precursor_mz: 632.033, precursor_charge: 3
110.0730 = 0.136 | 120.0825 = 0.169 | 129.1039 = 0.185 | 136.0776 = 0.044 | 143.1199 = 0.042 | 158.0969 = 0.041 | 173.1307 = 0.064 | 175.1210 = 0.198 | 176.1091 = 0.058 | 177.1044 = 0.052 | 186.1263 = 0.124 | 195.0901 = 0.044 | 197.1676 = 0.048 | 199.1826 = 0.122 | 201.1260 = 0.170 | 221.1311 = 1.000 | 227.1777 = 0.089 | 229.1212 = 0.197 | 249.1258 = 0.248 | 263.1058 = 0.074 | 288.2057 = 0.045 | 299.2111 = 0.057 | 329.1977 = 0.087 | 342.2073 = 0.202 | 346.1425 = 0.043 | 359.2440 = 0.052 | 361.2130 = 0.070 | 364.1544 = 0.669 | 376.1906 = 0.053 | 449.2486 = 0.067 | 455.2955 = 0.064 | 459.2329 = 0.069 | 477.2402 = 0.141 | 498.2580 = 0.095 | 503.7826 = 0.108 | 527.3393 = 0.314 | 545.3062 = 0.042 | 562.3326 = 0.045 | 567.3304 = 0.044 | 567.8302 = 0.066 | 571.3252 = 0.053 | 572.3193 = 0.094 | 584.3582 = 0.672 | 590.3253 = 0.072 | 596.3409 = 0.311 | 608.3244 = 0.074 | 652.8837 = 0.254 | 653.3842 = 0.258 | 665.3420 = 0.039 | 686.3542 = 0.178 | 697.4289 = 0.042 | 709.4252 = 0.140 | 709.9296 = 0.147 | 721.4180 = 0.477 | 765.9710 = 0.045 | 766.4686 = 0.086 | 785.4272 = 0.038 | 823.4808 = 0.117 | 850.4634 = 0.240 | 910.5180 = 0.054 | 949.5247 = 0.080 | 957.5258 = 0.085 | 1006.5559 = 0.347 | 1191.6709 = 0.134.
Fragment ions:
110.0730,immonium H
120.0825,immonium F
201.1260,y2-H2O
221.1311,a2
249.1258,b2
299.2111,int IGK
342.2073,int DLL
346.1425,b3-H2O
364.1544,b3
376.1906,int FDL
459.2329,b4-H2O
477.2402,b4
562.3326,a5
572.3193,b5-H2O
590.3253,b5
Call: TFDLLIGKRQRPIHLS, 90%
Modifications: none
Elemental formula: C86H144N26O22
Calculated mass: 1893.0949 Da
Matched intensity: 33%
Bonds covered: 4 of 15
Protein match: Arginase-2, mitochondrial (ARG2, P78540)
Residues: 234-249

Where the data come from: Species: Homo sapiens. Fragmentation used: HCD.